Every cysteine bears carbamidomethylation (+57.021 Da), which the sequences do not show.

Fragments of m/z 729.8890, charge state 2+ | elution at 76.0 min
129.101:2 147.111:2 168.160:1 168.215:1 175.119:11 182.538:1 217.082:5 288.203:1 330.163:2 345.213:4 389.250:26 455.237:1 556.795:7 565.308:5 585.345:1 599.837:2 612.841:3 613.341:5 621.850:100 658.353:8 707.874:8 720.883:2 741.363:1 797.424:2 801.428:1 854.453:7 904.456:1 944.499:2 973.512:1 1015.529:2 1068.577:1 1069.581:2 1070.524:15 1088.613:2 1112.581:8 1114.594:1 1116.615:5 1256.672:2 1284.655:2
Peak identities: 175.119 y1, 288.203 y2, 389.250 y3, 658.353 y6, 565.308 y10++, 621.850 y11++, 217.082 b2, 330.163 b3, 801.428 b7, 1070.524 b10, 1284.655 b12, 797.424 y7-NH3, 944.499 y8-NH3, 1015.529 y9-NH3, 1112.581 y10-NH3, 556.795 y10-NH3++, 612.841 y11-H2O++, 613.341 y11-NH3++, 720.883 precursor-H2O++
Proposed sequence: TDLPAFRPGDTLR (secure)
Modified residues: none; Elemental formula: C64H103N19O20; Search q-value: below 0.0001; Protein match: Large ribosomal subunit protein bL19 (rplS, A0ABM5LW99); Observed mass: 1457.763 Da

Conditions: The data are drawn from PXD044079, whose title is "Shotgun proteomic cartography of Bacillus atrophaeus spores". This sample is of Bacillus atrophaeus ATCC 9372 origin. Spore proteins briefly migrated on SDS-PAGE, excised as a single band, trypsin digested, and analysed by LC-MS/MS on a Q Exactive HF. Conditions of this sample: strain: ATCC 9372; material: spores; extract: SDS-PAGE single band, trypsin digest. The protease here was trypsin. The instrument in this experiment was Q Exactive HF.